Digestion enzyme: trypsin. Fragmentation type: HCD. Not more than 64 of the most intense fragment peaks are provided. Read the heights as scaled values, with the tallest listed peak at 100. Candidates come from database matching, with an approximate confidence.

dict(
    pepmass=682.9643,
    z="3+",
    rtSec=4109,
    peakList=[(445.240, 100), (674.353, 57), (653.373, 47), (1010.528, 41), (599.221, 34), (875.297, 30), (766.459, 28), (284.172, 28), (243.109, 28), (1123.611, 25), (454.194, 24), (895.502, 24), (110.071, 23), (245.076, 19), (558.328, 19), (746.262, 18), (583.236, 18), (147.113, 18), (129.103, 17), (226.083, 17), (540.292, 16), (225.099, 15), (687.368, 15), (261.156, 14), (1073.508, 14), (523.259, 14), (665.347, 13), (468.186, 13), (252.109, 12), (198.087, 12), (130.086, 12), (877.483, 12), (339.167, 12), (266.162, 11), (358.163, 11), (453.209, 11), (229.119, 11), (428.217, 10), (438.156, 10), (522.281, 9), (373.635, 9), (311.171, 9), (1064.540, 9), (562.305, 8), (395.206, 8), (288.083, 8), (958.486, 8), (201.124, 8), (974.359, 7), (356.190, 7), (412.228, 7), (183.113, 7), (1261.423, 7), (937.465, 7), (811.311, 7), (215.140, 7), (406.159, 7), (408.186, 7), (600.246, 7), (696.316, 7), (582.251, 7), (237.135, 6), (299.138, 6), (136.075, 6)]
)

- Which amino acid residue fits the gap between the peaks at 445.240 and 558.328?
  The step is 113.088; leucine or isoleucine (L/I) has residue mass 113.084 and matches it.

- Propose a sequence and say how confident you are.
  NHTDMM(ox)EVDGDVEIPSNK
Reliability: 90%
Not ruled out: NHTDM(ox)MEVDGDVEIPSNK (confidence 5%)
Localization is not certain.

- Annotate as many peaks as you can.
  110.071 [imm H], 129.103 [y_1-H2O], 130.086 [y_1-NH3], 147.113 [y_1], 226.083 [b_4-NH3++], 252.109 [b_2], 261.156 [y_2], 288.083 [internal-DGD], 299.138 [internal-PSN], 373.635 [b_6++], 428.217 [y_4-NH3], 438.156 [b_7++], 445.240 [y_4], 468.186 [b_4], 558.328 [y_5], 599.221 [b_5], 687.368 [y_6], 746.262 [b_6], 811.311 [b_7-CH4SO], 875.297 [b_7], 958.486 [y_9], 974.359 [b_8], 1073.508 [y_10]

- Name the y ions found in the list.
  y1, y2, y4, y5, y6, y9 and y10.

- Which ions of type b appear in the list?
  b2, b4, b5, b6, b7 and b8.

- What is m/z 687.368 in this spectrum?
  The peak at m/z 687.368 comes from y_6, that is, the last 6 residues (EIPSNK), charge 1+.